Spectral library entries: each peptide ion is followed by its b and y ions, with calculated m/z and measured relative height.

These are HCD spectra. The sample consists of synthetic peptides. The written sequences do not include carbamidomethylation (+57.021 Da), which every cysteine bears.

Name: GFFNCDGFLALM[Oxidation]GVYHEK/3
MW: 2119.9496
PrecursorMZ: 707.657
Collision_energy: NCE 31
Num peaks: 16
147.113 357 y1
205.097 711 b2
276.155 299 y2
413.214 489 y3
496.747 131 y8++
532.266 141 y9++
576.278 778 y4
690.853 128 y12++
732.367 997 y6
828.381 396 y14++
879.403 999 y7
885.403 419 y15++
958.937 137 y16++
992.487 856 y8
1063.524 846 y9
1176.608 494 y10

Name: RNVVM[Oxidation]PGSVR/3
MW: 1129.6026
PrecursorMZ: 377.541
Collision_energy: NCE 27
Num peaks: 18
175.119 65 y1
185.614 8 b3++
235.148 133 b4++
258.150 102 y5++
271.151 46 b2
274.187 12 y2
308.665 39 b5++
331.668 15 y6++
361.219 43 y3
370.220 515 b3
385.703 4 b7++
418.241 103 y4
429.219 3 b8++
469.288 647 b4
515.294 999 y5
616.324 63 b5
662.329 42 y6
770.398 8 b7

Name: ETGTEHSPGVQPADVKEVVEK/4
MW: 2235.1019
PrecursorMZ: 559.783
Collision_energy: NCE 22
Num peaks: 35
147.113 11 y1
231.098 30 b2
276.155 3 y2
366.219 4 y6++
371.654 6 b7++
371.877 57 y10+++
375.224 5 y3
414.563 54 y11+++
415.753 99 y7++
447.586 27 y12+++
473.266 6 y8++
474.292 4 y4
498.944 69 y14+++
508.785 13 y9++
527.954 14 y15+++
557.311 999 y10++
562.254 4 b11++
573.641 36 y16+++
603.335 11 y5
616.655 115 y17+++
621.340 262 y11++
646.299 3 b13++
650.337 34 y18+++
669.344 280 y19+++
670.875 38 y12++
699.385 75 y13++
703.027 33 y20+++
703.813 7 b14++
742.300 7 b7
747.912 60 y14++
791.428 8 y15++
830.498 5 y7
945.525 5 y8
1113.615 7 y10
1123.501 4 b11